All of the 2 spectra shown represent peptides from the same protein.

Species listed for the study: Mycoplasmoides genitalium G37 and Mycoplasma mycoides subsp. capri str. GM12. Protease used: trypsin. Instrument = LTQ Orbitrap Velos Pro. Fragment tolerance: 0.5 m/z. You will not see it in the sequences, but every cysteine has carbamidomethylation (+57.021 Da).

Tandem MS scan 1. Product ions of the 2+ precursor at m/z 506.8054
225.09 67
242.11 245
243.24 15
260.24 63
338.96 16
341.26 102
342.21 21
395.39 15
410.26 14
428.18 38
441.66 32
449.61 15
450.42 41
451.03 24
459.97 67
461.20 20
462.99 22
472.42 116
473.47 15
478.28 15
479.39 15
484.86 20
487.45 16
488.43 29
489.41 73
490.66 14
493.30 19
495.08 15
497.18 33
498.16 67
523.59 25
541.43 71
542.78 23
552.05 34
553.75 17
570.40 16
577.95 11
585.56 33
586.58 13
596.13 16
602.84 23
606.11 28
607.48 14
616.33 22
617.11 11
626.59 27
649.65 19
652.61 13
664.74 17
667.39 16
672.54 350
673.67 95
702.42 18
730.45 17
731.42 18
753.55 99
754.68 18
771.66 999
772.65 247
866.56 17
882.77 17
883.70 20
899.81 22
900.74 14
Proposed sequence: IQVSLPDIK
How sure: 99%
Marked peaks:
- 225.09: b(2)-NH3
- 242.11: b(2)
- 260.24: y(2)
- 341.26: b(3)
- 428.18: b(4)
- 450.42: y(8)++
- 472.42: y(4)
- 473.47: y(4) isotope
- 523.59: b(5)-H2O
- 541.43: b(5)
- 585.56: y(5)
- 586.58: y(5) isotope
- 672.54: y(6)
- 673.67: y(6) isotope
- 753.55: b(7)
- 754.68: b(7) isotope
- 771.66: y(7)
- 772.65: y(7) isotope
- 899.81: y(8)
- 900.74: y(8) isotope

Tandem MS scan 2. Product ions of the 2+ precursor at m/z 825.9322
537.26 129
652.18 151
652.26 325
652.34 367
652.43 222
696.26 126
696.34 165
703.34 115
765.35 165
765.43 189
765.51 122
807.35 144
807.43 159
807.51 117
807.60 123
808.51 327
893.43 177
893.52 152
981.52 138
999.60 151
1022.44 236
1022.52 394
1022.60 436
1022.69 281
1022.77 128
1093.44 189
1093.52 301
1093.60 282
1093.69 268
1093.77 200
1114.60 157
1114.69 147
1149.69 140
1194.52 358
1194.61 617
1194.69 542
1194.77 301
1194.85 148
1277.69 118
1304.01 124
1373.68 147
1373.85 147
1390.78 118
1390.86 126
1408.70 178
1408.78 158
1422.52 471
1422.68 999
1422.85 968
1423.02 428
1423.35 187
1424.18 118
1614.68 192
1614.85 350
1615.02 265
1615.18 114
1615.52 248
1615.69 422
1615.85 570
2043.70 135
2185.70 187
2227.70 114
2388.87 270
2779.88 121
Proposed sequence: LETITAEQIDYINK
How sure: 99%
Marked peaks:
- 537.26: y(4)
- 652.34: y(5)
- 765.43: y(6)
- 893.43: y(7)
- 981.52: b(9)-H2O
- 999.60: b(9)
- 1022.60: y(8)
- 1093.52: y(9)
- 1114.60: b(10)
- 1194.61: y(10)
- 1277.69: b(11)
- 1373.68: b(12)-NH3
- 1390.86: b(12)
- 1408.70: y(12)

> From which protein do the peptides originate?
ATP-dependent zinc metalloprotease FtsH (ftsH, A0AAE2EIY8, Mycoplasma mycoides).

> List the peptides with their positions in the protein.
IQVSLPDIK (333-341), LETITAEQIDYINK (592-605).

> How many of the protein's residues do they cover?
covered=23; length=648 residues; coverage=4%